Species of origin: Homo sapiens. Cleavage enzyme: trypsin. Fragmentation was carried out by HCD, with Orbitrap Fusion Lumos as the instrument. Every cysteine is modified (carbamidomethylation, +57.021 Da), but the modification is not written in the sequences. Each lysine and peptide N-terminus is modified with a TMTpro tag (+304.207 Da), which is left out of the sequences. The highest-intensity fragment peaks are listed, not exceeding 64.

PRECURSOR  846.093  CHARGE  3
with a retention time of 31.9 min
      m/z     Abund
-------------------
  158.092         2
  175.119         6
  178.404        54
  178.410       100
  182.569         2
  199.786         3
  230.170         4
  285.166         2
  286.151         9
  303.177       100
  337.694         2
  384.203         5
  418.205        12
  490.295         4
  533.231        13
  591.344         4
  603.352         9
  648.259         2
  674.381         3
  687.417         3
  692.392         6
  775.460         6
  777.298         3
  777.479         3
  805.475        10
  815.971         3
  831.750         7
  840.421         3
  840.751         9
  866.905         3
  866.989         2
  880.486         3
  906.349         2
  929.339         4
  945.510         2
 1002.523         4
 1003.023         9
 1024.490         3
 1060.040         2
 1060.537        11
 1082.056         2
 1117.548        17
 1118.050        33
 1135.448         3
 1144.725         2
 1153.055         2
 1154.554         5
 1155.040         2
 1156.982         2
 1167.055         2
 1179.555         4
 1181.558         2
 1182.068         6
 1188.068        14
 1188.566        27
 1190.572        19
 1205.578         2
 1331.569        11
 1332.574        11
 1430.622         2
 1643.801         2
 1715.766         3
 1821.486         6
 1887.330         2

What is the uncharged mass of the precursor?
Result 2535.257 Da; calc: (m/z − 1.00728) × 3.

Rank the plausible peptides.
  GQTTLPFRPVTQEEDDDQR, probability 99%

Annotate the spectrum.
m/z 158.092: y1-NH3
m/z 175.119: y1
m/z 285.166: y2-H2O
m/z 286.151: y2-NH3
m/z 303.177: y2
m/z 418.205: y3
m/z 490.295: b2
m/z 533.231: y4
m/z 591.344: b3
m/z 603.352: b8^2
m/z 648.259: y5
m/z 674.381: b4-H2O
m/z 692.392: b4
m/z 777.298: y6
m/z 777.479: a5
m/z 805.475: b5
m/z 815.971: b12^2
m/z 840.421: precursor-NH3^3
m/z 840.751: precursor-NH3^3 13C
m/z 880.486: b13^2
m/z 906.349: y7
m/z 1002.523: b15^2
m/z 1060.040: b16^2
m/z 1117.548: b17^2
m/z 1118.050: b17^2 13C
m/z 1135.448: y9
m/z 1331.569: y11
m/z 1332.574: y11 13C